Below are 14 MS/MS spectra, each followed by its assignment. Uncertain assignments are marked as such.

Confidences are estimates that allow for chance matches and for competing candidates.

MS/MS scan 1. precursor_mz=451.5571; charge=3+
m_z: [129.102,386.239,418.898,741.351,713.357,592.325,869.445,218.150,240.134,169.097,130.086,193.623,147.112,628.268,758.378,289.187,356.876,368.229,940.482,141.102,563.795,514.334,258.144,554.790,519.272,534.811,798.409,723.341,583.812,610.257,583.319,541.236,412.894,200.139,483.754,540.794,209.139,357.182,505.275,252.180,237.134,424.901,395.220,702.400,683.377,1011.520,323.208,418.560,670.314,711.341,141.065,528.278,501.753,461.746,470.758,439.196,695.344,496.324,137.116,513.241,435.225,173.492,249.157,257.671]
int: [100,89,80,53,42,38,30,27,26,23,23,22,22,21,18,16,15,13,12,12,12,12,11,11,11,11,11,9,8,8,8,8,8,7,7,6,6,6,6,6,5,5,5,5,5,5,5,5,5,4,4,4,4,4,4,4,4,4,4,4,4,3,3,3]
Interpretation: ADSRES(ph)LKPAAK
Conf.: 60%
Alternative assignments: ADS(ph)RESLKPAAK [35%]
Assigned peaks, taking the likeliest candidate:
ion	m/z
y_1	147.112
y_2	218.150
y_3	289.187
y_4	386.239
y_4++	193.623
y_5	514.334
y_5++	257.671
y_1-H2O	129.102
y_1-NH3	130.086
y_2-H2O	200.139
y_4-H2O	368.229
y_5-NH3++	249.157
y_10-H3PO4++	534.811
y_11-H3PO4++	592.325
b_5-H2O	541.236
b_6-H3PO4	628.268
b_7-H3PO4	741.351
b_8-H3PO4	869.445
b_8-H3PO4++	435.225
b_9-H3PO4++	483.754
b_10-H3PO4++	519.272
b_11-H3PO4++	554.790
precursor-H3PO4+++	418.898
PA-CO internal	141.102
PA internal	169.097
PAA internal	240.134

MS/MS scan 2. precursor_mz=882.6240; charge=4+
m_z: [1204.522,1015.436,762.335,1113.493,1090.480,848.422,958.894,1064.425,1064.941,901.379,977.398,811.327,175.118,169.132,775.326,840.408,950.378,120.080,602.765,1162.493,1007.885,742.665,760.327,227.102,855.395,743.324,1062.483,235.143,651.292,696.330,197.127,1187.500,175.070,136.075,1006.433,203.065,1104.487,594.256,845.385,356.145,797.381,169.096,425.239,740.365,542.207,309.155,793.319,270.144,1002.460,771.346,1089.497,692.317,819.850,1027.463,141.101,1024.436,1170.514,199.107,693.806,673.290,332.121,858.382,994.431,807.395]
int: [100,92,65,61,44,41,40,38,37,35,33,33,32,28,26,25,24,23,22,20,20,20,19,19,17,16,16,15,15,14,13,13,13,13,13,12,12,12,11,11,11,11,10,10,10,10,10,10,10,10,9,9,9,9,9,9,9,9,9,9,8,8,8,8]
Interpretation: DSFDDRGPSLNPVLDYDHGS(ph)RSQESGYYDR
Conf.: 60%
Alternative assignments: DSFDDRGPSLNPVLDYDHGSRS(ph)QESGYYDR [35%]
Assigned peaks, taking the likeliest candidate:
ion	m/z
y_1	175.118
y_5	673.290
y_6	760.327
y_13++	811.327
y_15++	950.378
y_16++	1007.885
y_17++	1064.425
y_19++	1162.493
y_19+++	775.326
b_2	203.065
b_7	793.319
b_9	977.398
b_10	1090.480
b_11	1204.522
b_11++	602.765
b_12++	651.292
y_12-H3PO4++	693.806
y_13-H3PO4++	762.335
y_14-H3PO4++	819.850
y_15-H3PO4++	901.379
y_16-H3PO4++	958.894
y_17-H3PO4++	1015.436
y_19-H3PO4++	1113.493
y_20-H3PO4++	1170.514
b_3-H2O	332.121
b_11-NH3	1187.500
b_11-NH3++	594.256
b_13-NH3++	692.317
a_2	175.070
a_10	1062.483
PV-CO internal	169.132
PV internal	197.127
PVLD internal	425.239
imm. F	120.080
imm. Y	136.075
y_17++ M+1	1064.941

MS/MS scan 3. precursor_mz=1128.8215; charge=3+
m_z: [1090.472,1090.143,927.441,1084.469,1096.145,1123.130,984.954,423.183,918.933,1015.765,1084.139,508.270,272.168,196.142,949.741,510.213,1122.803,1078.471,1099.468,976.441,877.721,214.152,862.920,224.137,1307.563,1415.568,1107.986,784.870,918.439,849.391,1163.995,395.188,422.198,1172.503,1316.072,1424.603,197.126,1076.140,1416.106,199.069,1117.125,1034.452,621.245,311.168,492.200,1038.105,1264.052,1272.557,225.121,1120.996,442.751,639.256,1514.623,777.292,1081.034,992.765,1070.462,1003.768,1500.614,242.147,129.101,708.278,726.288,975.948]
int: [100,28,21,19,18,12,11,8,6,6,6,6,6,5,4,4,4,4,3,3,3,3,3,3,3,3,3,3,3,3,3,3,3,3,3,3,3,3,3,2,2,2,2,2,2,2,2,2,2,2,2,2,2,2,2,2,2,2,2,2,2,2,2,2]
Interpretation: no confident match

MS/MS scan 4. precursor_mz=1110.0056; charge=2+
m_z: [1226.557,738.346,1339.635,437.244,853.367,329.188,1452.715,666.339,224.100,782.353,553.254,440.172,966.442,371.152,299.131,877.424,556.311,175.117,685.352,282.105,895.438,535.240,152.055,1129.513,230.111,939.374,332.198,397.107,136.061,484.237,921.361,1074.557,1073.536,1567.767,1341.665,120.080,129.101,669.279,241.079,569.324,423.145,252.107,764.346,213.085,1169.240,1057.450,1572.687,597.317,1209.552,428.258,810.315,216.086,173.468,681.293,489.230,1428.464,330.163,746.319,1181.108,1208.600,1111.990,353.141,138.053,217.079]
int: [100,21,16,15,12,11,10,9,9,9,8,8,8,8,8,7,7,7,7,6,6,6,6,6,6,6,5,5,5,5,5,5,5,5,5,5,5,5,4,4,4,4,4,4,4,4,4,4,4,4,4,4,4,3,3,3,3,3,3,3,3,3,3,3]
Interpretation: TQS(ph)PGTDLLPYLDWDYVR
Conf.: 98%
Assigned peaks:
ion	m/z
y_1	175.117
y_3	437.244
y_5	738.346
y_6	853.367
y_7	966.442
y_8	1129.513
y_9	1226.557
y_10	1339.635
y_11	1452.715
y_12	1567.767
b_2	230.111
b_3	397.107
y_4-NH3	535.240
y_9-NH3	1209.552
b_2-NH3	213.085
b_3-H3PO4	299.131
b_7-H3PO4	669.279
b_8-H3PO4	782.353
b_9-H3PO4	895.438
TD internal	217.079
TDL internal	330.163
PGTD internal	371.152
PGTDL internal	484.237
PYLD internal	489.230
PGTDLL internal	597.317

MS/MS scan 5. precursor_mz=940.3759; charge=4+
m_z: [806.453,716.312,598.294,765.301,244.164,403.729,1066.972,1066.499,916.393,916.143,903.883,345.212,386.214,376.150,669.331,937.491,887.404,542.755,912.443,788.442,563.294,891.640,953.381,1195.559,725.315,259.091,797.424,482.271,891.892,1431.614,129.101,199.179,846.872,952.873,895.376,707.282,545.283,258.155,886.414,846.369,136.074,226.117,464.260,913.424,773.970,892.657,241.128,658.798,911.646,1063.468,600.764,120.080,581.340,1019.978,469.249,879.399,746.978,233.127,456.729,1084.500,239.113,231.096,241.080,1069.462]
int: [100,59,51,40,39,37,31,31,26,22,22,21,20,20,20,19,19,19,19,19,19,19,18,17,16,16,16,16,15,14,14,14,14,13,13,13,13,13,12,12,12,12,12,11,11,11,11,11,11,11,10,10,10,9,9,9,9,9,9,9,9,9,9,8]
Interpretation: TRQPDAKDGDS(ph)YDPYDFS(ph)DTEEEMPQVHTPK
Conf.: 65%
Alternative assignments: TRQPDAKDGDS(ph)YDPYDFSDT(ph)EEEMPQVHTPK [30%]
Assigned peaks, taking the likeliest candidate:
ion	m/z
y_2	244.164
y_3	345.212
y_4	482.271
y_5	581.340
y_7	806.453
y_7++	403.729
y_8	937.491
y_8++	469.249
b_2	258.155
b_3	386.214
b_5	598.294
b_6	669.331
b_7	797.424
b_8	912.443
b_8++	456.729
b_10	1084.500
b_10++	542.755
b_13++	765.301
b_16++	952.873
y_1-H2O	129.101
y_4-H2O	464.260
y_7-H2O	788.442
b_2-NH3	241.128
b_12-H3PO4++	658.798
b_13-H3PO4	1431.614
b_13-H3PO4++	716.312
b_15-H3PO4++	846.369
b_16-H3PO4++	903.883
QP internal	226.117
TE internal	231.096
HT internal	239.113
EE-H2O internal	241.080
EE internal	259.091
YDP internal	376.150
PQVHT internal	563.294
imm. F	120.080
imm. Y	136.074
b_15-H3PO4++ M+1	846.872
b_16++ M+1	953.381

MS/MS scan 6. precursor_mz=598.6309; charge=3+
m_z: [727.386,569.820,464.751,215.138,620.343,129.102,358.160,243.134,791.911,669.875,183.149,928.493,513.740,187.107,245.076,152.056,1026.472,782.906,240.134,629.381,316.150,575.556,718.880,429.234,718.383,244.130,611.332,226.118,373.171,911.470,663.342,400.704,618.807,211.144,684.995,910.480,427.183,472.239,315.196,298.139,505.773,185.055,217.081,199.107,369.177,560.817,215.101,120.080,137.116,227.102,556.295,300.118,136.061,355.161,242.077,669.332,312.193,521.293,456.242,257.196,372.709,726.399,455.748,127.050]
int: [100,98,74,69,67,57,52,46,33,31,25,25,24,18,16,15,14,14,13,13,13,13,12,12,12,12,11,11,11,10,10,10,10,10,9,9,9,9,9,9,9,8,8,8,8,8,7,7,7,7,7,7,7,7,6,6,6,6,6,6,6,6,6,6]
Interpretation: IEDVTPIPSDS(ph)TRRK
Conf.: 50%
Alternative assignments: IEDVTPIPS(ph)DSTRRK [35%]; IEDVTPIPSDST(ph)RRK [15%]
Assigned peaks, taking the likeliest candidate:
ion	m/z
y_8	1026.472
y_8++	513.740
y_10++	618.807
y_11++	669.332
b_2	243.134
b_3	358.160
y_1-H2O	129.102
y_5-H3PO4	629.381
y_5-H3PO4++	315.196
y_6-H3PO4++	372.709
y_8-H3PO4	928.493
y_8-H3PO4++	464.751
y_9-H3PO4++	521.293
y_10-H3PO4++	569.820
y_11-H3PO4++	620.343
y_12-H3PO4++	669.875
y_14-H3PO4++	791.911
a_2	215.138
PI-CO internal	183.149
DV-CO internal	187.107
TP internal	199.107
PI internal	211.144
DV internal	215.101
ED-CO internal	217.081
ED internal	245.076
DVT-H2O internal	298.139
PSD internal	300.118
TPI internal	312.193
DVT internal	316.150

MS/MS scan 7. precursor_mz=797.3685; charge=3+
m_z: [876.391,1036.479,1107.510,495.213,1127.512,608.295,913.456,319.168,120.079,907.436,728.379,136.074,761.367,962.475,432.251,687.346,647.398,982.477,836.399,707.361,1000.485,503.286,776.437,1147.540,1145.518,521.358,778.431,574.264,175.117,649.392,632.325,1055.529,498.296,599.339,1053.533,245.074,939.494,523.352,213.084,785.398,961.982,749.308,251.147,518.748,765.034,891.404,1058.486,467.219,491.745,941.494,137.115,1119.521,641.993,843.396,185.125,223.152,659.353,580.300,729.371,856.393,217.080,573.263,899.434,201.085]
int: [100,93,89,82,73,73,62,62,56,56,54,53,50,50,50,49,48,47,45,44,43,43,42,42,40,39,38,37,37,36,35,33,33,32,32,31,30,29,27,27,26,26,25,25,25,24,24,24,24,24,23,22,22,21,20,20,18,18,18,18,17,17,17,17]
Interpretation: RDLLTEGQSFSS(ph)LDEEALGSR
Conf.: 95%
Alternative assignments: RDLLTEGQSFS(ph)SLDEEALGSR [5%]
Assigned peaks, taking the likeliest candidate:
ion	m/z
y_1	175.117
y_3	319.168
y_4	432.251
y_5	503.286
y_6	632.325
y_7	761.367
y_8	876.391
b_4	498.296
b_5	599.339
b_6	728.379
b_7	785.398
b_8	913.456
b_9	1000.485
b_10	1147.540
y_10-H3PO4	1058.486
y_11-H3PO4	1145.518
y_11-H3PO4++	573.263
b_9-H2O	982.477
b_9-H2O++	491.745
b_13-NH3++	749.308
AL internal	185.125
EA internal	201.085
DE-CO internal	217.080
DE internal	245.074
imm. F	120.079
b_6 M+1	729.371

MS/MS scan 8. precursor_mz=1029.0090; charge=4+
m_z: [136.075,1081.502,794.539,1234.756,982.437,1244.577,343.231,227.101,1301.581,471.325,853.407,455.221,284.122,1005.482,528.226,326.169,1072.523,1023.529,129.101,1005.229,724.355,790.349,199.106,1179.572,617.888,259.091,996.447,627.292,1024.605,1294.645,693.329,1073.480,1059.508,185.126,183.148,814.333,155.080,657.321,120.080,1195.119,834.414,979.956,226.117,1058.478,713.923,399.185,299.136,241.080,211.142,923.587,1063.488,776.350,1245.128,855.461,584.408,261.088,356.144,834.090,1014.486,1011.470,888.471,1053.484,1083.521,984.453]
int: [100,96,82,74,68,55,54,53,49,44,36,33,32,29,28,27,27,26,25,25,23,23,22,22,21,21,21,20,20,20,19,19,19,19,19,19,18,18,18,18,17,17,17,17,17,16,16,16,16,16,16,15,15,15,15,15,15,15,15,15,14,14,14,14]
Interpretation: KYYPTAEEVYGPEVETIVQEEDT(ph)QPLTEPIIKPVK
Conf.: 90%
Alternative assignments: KYYPTAEEVYGPEVET(ph)IVQEEDTQPLTEPIIKPVK [10%]
Assigned peaks, taking the likeliest candidate:
ion	m/z
y_3	343.231
y_4	471.325
y_5	584.408
y_7	794.539
y_8	923.587
y_9	1024.605
y_11	1234.756
y_11++	617.888
y_18++	1072.523
y_20++	1179.572
y_26+++	1011.470
b_3	455.221
b_6	724.355
b_7	853.407
b_8	982.437
b_9	1081.502
b_10	1244.577
b_11	1301.581
y_1-H2O	129.101
y_17-NH3++	1014.486
y_18-H3PO4++	1023.529
y_21-H3PO4++	1195.119
b_9-H2O	1063.488
GP internal	155.080
PL-CO internal	183.148
PT internal	199.106
PL internal	211.142
QP internal	226.117
PE internal	227.101
EE-H2O internal	241.080
EE internal	259.091
GPE internal	284.122
PEV internal	326.169
PTAE internal	399.185
PTAEE internal	528.226
PTAEEV internal	627.292
imm. Y	136.075

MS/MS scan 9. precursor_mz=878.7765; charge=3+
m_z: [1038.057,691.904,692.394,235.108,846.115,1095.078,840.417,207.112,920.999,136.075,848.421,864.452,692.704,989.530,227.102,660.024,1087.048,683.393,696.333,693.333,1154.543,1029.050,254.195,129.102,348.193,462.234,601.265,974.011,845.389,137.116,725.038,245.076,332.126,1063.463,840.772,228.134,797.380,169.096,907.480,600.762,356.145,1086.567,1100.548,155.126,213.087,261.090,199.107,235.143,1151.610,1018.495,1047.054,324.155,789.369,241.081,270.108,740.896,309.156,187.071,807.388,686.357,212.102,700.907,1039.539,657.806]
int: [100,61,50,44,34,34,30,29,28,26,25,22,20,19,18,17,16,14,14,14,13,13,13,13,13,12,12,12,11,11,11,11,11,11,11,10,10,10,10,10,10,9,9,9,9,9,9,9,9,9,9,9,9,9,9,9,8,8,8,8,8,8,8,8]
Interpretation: no confident match

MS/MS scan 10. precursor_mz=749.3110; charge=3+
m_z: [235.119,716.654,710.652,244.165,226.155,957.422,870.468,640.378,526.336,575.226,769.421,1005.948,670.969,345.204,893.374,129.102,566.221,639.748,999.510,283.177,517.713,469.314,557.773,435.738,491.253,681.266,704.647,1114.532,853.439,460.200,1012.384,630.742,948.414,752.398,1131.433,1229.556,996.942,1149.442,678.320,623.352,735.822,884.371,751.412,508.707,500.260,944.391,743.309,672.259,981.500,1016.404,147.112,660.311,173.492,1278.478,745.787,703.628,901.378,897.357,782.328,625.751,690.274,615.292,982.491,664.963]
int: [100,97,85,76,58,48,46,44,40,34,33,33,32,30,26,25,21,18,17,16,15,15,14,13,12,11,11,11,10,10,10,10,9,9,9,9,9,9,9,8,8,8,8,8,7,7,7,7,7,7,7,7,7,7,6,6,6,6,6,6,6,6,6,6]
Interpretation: HPKGEEGS(ph)DDDETENGPKPK
Conf.: 99%
Assigned peaks:
ion	m/z
y_1	147.112
y_2	244.165
y_4	469.314
y_5	526.336
y_6	640.378
y_7	769.421
y_8	870.468
y_8++	435.738
y_9	999.510
y_9++	500.260
y_10	1114.532
y_10++	557.773
y_11	1229.556
y_11++	615.292
y_19+++	703.628
b_2	235.119
b_6	678.320
y_1-H2O	129.102
y_2-H2O	226.155
y_6-NH3	623.352
y_7-H2O	751.412
y_7-NH3	752.398
y_8-NH3	853.439
y_9-H2O	981.500
y_9-NH3	982.491
y_9-H2O++	491.253
y_14-H3PO4++	735.822
y_17-H3PO4++	893.374
y_18-H3PO4++	957.422
y_19-H3PO4++	1005.948
b_3-H2O	345.204
b_6-H2O	660.311
b_9-H3PO4++	460.200
b_10-H3PO4++	517.713
b_11-H3PO4	1149.442
b_11-H3PO4++	575.226
b_12-H3PO4	1278.478
b_12-H3PO4++	639.748
b_13-H3PO4++	690.274
precursor-H3PO4+++	716.654
precursor-H2O+++	743.309
PKG internal	283.177

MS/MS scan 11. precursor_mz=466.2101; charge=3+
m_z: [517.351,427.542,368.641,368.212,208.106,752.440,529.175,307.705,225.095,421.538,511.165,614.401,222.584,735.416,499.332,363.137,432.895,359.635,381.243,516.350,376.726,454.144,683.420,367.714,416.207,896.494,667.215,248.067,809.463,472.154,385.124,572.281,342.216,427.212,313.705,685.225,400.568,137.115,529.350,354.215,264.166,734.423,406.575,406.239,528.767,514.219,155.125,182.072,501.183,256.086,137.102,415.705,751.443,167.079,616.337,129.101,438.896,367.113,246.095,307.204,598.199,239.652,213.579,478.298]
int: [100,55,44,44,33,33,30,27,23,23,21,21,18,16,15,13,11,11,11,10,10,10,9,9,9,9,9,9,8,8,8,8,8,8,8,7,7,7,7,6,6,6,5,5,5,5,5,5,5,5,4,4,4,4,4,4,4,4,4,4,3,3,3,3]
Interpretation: HSC(cam)SGSS(ph)PPR(+10)VK(+8)
Conf.: 98%
Assigned peaks:
ion	m/z
y_1	155.125
y_4	517.351
y_5	614.401
y_5++	307.705
b_2	225.095
b_3	385.124
b_4	472.154
b_5	529.175
y_1-H2O	137.115
y_6-H3PO4	683.420
y_6-H3PO4++	342.216
b_3-H2O	367.113
b_4-H2O	454.144
b_5-H2O	511.165
b_5-H2O++	256.086
b_6-H2O	598.199
b_7-H3PO4	685.225
a_5	501.183

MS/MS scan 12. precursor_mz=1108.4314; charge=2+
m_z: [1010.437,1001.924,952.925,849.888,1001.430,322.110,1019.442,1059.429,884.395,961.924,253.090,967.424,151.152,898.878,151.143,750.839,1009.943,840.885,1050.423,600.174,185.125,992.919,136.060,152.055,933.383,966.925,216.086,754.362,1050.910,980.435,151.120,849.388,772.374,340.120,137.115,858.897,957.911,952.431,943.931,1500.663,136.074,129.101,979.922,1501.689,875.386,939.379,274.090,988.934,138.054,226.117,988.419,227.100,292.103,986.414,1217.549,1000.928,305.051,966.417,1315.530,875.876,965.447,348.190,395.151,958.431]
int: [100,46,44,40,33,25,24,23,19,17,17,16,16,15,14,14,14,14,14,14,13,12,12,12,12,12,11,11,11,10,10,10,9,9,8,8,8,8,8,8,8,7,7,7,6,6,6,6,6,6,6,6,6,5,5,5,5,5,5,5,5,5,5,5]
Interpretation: DHS(ph)PTPSVFNS(ph)DEER(+10)YR(+10)
Conf.: 75%
Alternative assignments: DHS(ph)PT(ph)PSVFNSDEER(+10)YR(+10) [10%]; DHS(ph)PTPS(ph)VFNSDEER(+10)YR(+10) [5%]
Assigned peaks, taking the likeliest candidate:
ion	m/z
y_1	185.125
y_2	348.190
y_5	772.374
y_9	1315.530
y_14++	898.878
y_16++	1050.910
b_2	253.090
y_5-H2O	754.362
y_9-H3PO4	1217.549
y_12-H3PO4	1500.663
y_12-H3PO4++	750.839
y_14-H3PO4++	849.888
y_15-H3PO4++	933.383
y_16-H3PO4++	1001.924
b_3-H3PO4	322.110
b_5-H2O	600.174
precursor-H3PO4++	1059.429
imm. Y	136.074
y_12-H3PO4 M+1	1501.689

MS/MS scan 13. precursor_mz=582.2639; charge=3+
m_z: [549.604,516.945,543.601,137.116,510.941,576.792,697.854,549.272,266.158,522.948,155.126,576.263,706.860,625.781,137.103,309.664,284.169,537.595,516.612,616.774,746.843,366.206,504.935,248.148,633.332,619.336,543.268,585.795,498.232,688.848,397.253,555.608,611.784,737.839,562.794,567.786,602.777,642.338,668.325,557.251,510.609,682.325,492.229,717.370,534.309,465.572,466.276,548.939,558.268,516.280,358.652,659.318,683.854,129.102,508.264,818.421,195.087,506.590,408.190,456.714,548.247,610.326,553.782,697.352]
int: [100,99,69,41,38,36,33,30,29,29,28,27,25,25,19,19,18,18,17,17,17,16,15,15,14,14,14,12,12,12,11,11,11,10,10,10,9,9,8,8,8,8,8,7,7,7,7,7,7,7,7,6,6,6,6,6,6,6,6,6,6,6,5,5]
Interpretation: ESR(+10)R(+10)S(ph)LTNS(ph)HLEK(+8)
Conf.: 65%
Alternative assignments: ESR(+10)R(+10)S(ph)LT(ph)NSHLEK(+8) [30%]
Assigned peaks, taking the likeliest candidate:
ion	m/z
y_1	155.126
y_2	284.169
y_3	397.253
y_4	534.309
b_5++	358.652
y_1-H2O	137.116
y_2-H2O	266.158
y_6-H3PO4	717.370
y_7-H3PO4	818.421
b_5-H3PO4++	309.664
b_6-H3PO4++	366.206
b_7-H2O++	456.714
b_9-H3PO4++	557.251
b_10-H3PO4++	625.781
b_11-H3PO4++	682.325
b_12-H3PO4++	746.843
precursor-H3PO4+++	549.604
precursor-H2O+++	576.263
R(+10)S(ph)LT internal	548.247

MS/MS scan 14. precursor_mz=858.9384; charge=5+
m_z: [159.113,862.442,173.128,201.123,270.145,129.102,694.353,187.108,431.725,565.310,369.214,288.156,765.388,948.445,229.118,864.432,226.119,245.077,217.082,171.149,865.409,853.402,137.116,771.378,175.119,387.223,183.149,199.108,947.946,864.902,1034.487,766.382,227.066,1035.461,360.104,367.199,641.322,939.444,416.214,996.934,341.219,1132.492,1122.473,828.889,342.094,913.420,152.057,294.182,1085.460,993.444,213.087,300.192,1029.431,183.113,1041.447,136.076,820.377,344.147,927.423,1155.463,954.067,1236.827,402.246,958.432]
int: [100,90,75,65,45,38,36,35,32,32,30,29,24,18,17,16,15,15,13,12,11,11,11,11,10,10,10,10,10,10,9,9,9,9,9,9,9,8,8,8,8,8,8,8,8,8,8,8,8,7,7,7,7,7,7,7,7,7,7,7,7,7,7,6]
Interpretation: no confident match

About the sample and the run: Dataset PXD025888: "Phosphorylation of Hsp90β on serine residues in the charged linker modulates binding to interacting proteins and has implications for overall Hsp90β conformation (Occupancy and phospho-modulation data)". The sample derives from Homo sapiens. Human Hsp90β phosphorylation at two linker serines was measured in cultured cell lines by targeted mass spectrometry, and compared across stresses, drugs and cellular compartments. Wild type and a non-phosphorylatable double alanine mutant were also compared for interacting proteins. Which instrument? Orbitrap Fusion.